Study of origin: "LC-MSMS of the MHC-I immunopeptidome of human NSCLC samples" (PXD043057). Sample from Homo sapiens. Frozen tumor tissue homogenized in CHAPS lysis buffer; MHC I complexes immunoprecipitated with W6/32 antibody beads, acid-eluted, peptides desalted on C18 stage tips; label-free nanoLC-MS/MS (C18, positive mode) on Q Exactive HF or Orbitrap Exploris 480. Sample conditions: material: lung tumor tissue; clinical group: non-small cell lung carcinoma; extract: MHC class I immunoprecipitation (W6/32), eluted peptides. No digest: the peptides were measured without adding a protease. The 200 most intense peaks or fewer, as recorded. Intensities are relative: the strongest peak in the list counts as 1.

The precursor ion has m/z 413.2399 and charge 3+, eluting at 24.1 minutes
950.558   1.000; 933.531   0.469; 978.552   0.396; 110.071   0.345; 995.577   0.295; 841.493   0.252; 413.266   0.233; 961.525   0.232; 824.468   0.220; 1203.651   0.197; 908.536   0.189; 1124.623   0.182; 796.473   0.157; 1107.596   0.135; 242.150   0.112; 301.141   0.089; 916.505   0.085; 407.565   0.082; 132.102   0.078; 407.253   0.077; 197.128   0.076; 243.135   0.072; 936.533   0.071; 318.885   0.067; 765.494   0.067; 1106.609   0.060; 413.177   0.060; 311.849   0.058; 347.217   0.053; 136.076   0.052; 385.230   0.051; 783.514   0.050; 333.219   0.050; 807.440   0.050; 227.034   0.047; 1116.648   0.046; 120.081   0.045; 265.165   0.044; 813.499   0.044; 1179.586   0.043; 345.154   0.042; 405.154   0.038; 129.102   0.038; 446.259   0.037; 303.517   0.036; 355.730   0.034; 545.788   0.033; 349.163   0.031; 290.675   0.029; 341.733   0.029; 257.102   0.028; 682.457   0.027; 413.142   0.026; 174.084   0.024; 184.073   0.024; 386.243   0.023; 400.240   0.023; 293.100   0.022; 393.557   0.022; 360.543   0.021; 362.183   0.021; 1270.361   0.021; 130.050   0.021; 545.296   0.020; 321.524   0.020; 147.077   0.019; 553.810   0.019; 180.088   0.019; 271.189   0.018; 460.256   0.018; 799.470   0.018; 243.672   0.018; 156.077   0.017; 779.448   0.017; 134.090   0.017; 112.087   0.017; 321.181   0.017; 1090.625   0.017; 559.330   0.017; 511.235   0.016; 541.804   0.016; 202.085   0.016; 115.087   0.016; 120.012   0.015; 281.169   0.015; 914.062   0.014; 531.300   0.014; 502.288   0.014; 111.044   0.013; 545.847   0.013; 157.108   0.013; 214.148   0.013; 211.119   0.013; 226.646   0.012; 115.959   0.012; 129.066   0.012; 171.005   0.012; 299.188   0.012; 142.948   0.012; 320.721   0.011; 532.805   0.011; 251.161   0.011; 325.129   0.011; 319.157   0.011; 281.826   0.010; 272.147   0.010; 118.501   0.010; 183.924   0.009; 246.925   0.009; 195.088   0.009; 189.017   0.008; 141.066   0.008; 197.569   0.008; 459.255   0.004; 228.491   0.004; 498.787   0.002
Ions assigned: y1 at 132.102; b2++ at 157.108; b4++ at 299.188; b5++ at 355.730; b6 at 841.493; b7 at 978.552; b8 at 1106.609; b8++ at 553.810; y2-H2O at 242.150; y2-NH3 at 243.135; y4-NH3 at 511.235; b3-NH3++ at 226.646; b4-NH3++ at 290.675; b5-NH3++ at 347.217; b6-NH3 at 824.468; b7-NH3 at 961.525; b8-NH3++ at 545.296; a6 at 813.499; a7 at 950.558; parent-NH3+++ at 407.565; Imm-H at 110.071; Imm-R-NH3 at 112.087
Leading candidate: RRRQLMHQL (prob. 99%)
Molecular formula: C51H92N22O12S; Calculated mass: 1236.6986 Da; Source protein: LIM and cysteine-rich domains protein 1 (LMCD1, Q9NZU5); Protein positions: 153-161; Taxon: Homo sapiens